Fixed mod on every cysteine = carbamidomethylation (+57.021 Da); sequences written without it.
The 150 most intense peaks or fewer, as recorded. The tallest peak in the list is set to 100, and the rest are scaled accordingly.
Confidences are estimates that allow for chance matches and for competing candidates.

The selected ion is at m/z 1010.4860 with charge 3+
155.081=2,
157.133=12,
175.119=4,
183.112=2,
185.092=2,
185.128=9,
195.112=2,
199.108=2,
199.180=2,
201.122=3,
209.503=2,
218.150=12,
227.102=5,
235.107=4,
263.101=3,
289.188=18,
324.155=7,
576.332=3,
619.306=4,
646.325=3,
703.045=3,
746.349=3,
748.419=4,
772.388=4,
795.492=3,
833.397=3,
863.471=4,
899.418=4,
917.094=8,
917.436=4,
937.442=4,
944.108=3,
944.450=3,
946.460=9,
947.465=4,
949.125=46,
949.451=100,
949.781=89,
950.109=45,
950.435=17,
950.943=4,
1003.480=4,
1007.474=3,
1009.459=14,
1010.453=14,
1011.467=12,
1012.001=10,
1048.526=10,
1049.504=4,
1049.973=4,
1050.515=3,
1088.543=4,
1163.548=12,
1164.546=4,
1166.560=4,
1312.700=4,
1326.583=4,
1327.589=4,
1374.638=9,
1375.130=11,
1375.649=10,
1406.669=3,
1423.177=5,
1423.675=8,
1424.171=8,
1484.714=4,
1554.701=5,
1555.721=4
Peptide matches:
1. ALPPEFFQSLGYCLDKDGNETASTVAAK (highly likely, 90%)
Modifications: only the fixed ones | Molecular formula: C134H205N33O45S | Calculated mass: 3028.4488 Da | Mass error: -4.2 ppm | Matched intensity: 22% | Bonds covered: 10 of 27 | Protein: Restriction endonuclease BglII (SPO0928, Q5LUX4) | Organism: Ruegeria pomeroyi | Measured neutral mass: 3028.436 Da | Order not shown by the fragments: A1-L2, P4-L14, G18-E20, T21-A22, S23-V25, A27-K28
Ion assignments: a2 at 157.133, b2 at 185.128, y2-17 at 201.122, y2 at 218.150, y3 at 289.188, PPE internal at 324.155, y6 at 576.332, y13(2+) at 646.325, PPEFFQ internal at 746.349, y8 at 748.419, y11 at 1048.526, y12 at 1163.548, y12 isotope at 1164.546, y25(2+) at 1374.638, y25(2+) isotope at 1375.130, y14 at 1406.669, y26(2+) at 1423.177, y26(2+) isotope at 1423.675, y26(2+) 2nd isotope at 1424.171

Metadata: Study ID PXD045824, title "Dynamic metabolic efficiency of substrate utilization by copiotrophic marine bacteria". Species in the dataset: Alteromonas macleodii and Ruegeria pomeroyi DSS-3. Sample conditions: strain: DSS-3; material: cells; medium: acetate. enzyme=trypsin. Which instrument? Orbitrap Fusion.